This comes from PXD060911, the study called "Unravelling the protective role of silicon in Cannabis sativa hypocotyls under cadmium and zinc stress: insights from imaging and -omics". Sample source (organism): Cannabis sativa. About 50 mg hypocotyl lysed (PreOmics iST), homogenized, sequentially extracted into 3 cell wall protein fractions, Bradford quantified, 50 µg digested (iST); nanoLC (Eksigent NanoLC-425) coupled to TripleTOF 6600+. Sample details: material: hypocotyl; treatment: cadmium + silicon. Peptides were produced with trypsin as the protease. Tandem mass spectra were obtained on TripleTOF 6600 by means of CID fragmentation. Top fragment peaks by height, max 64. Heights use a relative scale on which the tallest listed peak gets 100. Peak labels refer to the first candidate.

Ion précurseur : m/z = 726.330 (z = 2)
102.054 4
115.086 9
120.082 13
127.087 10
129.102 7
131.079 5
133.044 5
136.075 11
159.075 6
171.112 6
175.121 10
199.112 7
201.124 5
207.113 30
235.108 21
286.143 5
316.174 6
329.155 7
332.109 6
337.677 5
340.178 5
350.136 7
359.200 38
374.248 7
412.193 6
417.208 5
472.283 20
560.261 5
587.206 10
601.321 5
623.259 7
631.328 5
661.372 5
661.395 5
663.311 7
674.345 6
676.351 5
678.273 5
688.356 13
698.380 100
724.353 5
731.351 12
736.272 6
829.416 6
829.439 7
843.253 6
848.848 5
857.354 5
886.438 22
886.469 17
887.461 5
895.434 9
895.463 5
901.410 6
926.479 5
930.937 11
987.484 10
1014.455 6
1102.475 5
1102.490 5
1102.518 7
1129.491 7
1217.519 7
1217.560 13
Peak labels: 698.380 y_6; 359.200 y_3; 207.113 a_2; 886.438 y_8; 235.108 b_2; 472.283 y_4; 120.082 immonium F; 1217.560 y_11; 175.121 y_1; 987.484 y_9; 350.136 b_3; 1102.518 y_10; 159.075 internal-TG; 332.109 internal-DDT; 736.272 b_7-H2O; 829.416 y_7; 131.079 internal-TG-CO; 601.321 y_5; 102.054 immonium E
Suggested sequence: SFDDTGMPEIPSR
Estimated probability: 0.99
Competing matches: n/a
Mods: none; Molecular formula: C61H94N16O23S; Intensity explained: 52%; Backbone bonds with an ion: 10 of 12; Order not fixed by the main ion series: S1-F2, P11-S12